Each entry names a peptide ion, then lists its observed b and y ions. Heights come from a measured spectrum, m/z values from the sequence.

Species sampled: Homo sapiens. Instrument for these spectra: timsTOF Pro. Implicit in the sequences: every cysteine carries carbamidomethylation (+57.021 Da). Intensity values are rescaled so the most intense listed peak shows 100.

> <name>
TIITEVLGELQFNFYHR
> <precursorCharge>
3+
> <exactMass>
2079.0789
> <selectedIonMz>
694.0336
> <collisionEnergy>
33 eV
|m/z|Int. %|ion|
|---:|---:|---:|
|215.1390|89|b2|
|312.1779|60|y2|
|622.3096|51|y4|
|712.3595|92|y11++|
|736.3525|55|y5|
|761.8937|45|y12++|
|826.4150|33|y13++|
|876.9388|89|y14++|
|883.4210|84|y6|
|933.4809|72|y15++|
|956.5299|44|b9|
|1011.4796|28|y7|
|1124.5636|50|y8|
|1253.6062|77|y9|
|1310.6277|100|y10|
|1423.7117|52|y11|

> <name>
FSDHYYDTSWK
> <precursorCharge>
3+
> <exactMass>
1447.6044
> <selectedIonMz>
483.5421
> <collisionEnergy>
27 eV
|m/z|Int. %|ion|
|---:|---:|---:|
|333.1921|57|y2|
|420.2242|50|y3|
|487.1936|72|b4|
|521.2719|69|y4|
|550.2458|58|y8++|
|607.7593|83|y9++|
|636.2988|47|y5|
|650.2569|26|b5|
|651.2753|100|y10++|
|651.7567|34|b10++|
|799.3621|44|y6|
|813.3203|59|b6|
|928.3472|22|b7|
|962.4254|84|y7|
|1099.4844|13|y8|

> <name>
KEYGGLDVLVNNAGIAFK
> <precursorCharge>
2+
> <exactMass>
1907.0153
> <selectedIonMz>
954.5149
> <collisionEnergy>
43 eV
|m/z|Int. %|ion|
|---:|---:|---:|
|294.1812|36|y2|
|365.2183|47|y3|
|421.2082|13|b3|
|478.2296|24|b4|
|478.3024|27|y4|
|535.2511|30|b5|
|535.3239|37|y5|
|606.3610|14|y6|
|648.3351|85|b6|
|720.4039|27|y7|
|763.3621|59|b7|
|834.4468|100|y8|
|862.4305|34|b8|
|933.5153|64|y9|
|975.5146|29|b9|
|1046.5994|38|y10|
|1074.5830|32|b10|
|1145.6677|35|y11|
|1188.6259|19|b11|
|1260.6947|62|y12|
|1302.6688|28|b12|
|1373.7787|5|y13|
|1430.7274|13|b14|
|1487.8217|20|y15|
|1543.8115|30|b15|
|1614.8486|23|b16|
|1650.8850|13|y16|

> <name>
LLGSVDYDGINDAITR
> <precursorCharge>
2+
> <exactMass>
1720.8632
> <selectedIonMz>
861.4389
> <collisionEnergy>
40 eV
|m/z|Int. %|ion|
|---:|---:|---:|
|371.2289|90|b4|
|460.2878|61|y4|
|585.3243|68|b6|
|689.3577|96|y6|
|802.4418|40|y7|
|859.4632|61|y8|
|863.4146|74|b8|
|974.4902|40|y9|
|1137.5535|90|y10|
|1252.5804|91|y11|
|1351.6488|100|y12|

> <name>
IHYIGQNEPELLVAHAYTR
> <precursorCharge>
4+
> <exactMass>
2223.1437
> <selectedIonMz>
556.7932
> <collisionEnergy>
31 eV
|m/z|Int. %|ion|
|---:|---:|---:|
|276.1666|29|y2|
|356.6925|42|b6++|
|359.6852|29|y6++|
|414.2136|24|b3|
|439.2299|38|y3|
|510.2671|23|y4|
|522.3035|46|y9++|
|527.2977|27|b4|
|584.3191|24|b5|
|586.8248|27|y10++|
|635.3511|66|y11++|
|647.3260|100|y5|
|699.8724|34|y12++|
|712.3777|20|b6|
|718.3631|28|y6|
|789.4197|12|b14++|
|817.4315|76|y7|
|826.4206|26|b7|
|930.5156|26|y8|
|955.4632|15|b8|
|1043.5996|26|y9|
|1172.6422|20|y10|

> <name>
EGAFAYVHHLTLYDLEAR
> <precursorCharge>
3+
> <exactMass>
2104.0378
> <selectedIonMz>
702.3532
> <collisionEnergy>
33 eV
|m/z|Int. %|ion|
|---:|---:|---:|
|383.6901|7|y6++|
|488.2827|19|y4|
|563.2775|19|b10++|
|603.3097|25|y5|
|615.8275|25|y10++|
|670.3433|23|b12++|
|684.3569|47|y11++|
|733.8912|71|y12++|
|738.3457|31|b7|
|766.3730|58|y6|
|815.4229|100|y13++|
|850.9414|35|y14++|
|879.4570|35|y7|
|924.4756|11|y15++|
|959.9941|29|y16++|
|980.5048|6|y8|
|988.5049|47|y17++|
|1230.6477|18|y10|

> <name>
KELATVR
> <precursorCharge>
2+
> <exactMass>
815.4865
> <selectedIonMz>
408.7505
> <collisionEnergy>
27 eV
|m/z|Int. %|ion|
|---:|---:|---:|
|371.2289|38|b3|
|375.2350|38|y3|
|442.2660|63|b4|
|446.2722|100|y4|
|543.3137|64|b5|
|559.3562|52|y5|
|642.3821|70|b6|
|688.3988|67|y6|